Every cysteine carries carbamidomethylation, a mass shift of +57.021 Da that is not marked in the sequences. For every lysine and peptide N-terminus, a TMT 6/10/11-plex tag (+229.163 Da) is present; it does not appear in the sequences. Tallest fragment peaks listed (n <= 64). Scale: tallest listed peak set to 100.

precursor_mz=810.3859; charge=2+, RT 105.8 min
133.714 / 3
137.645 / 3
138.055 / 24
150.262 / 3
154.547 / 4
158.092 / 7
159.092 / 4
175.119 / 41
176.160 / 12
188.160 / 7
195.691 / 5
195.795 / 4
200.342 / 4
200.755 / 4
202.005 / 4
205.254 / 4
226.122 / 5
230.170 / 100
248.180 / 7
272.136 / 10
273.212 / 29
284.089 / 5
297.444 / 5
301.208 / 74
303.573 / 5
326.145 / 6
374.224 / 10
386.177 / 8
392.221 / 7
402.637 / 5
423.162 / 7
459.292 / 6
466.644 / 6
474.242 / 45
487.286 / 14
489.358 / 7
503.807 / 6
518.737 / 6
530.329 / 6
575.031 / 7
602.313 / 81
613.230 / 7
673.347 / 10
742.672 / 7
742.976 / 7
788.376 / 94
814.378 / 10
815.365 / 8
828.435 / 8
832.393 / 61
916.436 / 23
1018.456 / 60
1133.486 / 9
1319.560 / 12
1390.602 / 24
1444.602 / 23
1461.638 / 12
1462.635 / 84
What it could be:
#1 AWDADQTEANNR	confident
Modified residues: only the fixed ones; Elemental formula: C64[13C]4H103N20[15N]O25; Error: +2.1 ppm; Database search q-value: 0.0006; From protein: Cadherin-related family member 2 (CDHR2, Q9BYE9); Protein positions: 718-729; Observed mass: 1618.757 Da; Stretches of unproven order: T7-E8, A9-N11
Assigned peaks:
133.714 / 3 <?>
137.645 / 3 <?>
138.055 / 24 <?>
150.262 / 3 <?>
154.547 / 4 <?>
158.092 / 7 <y1-NH3>
159.092 / 4 <Imm-W>
175.119 / 41 <y1>
176.160 / 12 <?>
188.160 / 7 <?>
195.691 / 5 <?>
195.795 / 4 <?>
200.342 / 4 <?>
200.755 / 4 <?>
202.005 / 4 <?>
205.254 / 4 <?>
226.122 / 5 <?>
230.170 / 100 <intact tag>
248.180 / 7 <?>
272.136 / 10 <y2-NH3>
273.212 / 29 <a1>
284.089 / 5 <?>
297.444 / 5 <?>
301.208 / 74 <b1>
303.573 / 5 <?>
326.145 / 6 <?>
374.224 / 10 <?>
386.177 / 8 <y3-NH3>
392.221 / 7 <?>
402.637 / 5 <?>
423.162 / 7 <?>
459.292 / 6 <a2>
466.644 / 6 <?>
474.242 / 45 <y4>
487.286 / 14 <b2>
489.358 / 7 <?>
503.807 / 6 <?>
518.737 / 6 <?>
530.329 / 6 <?>
575.031 / 7 <?>
602.313 / 81 <b3>
613.230 / 7 <?>
673.347 / 10 <b4>
742.672 / 7 <?>
742.976 / 7 <?>
788.376 / 94 <b5>
814.378 / 10 <y7-H2O>
815.365 / 8 <y7-NH3>
828.435 / 8 <?>
832.393 / 61 <y7>
916.436 / 23 <b6>
1018.456 / 60 <y9>
1133.486 / 9 <y10>
1319.560 / 12 <y11>
1390.602 / 24 <?>
1444.602 / 23 <?>
1461.638 / 12 <?>
1462.635 / 84 <?>

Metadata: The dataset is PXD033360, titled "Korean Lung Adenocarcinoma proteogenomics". Species sampled: Homo sapiens. Sample conditions: material: lung tissue; clinical group: never-smoker lung adenocarcinoma without EGFR or ALK alteration; extract: tryptic peptides, high-pH reversed-phase fraction, global proteome; fraction: 17. Peptides were generated by digestion with trypsin. Fragmentation was carried out by HCD, with Q Exactive as the instrument.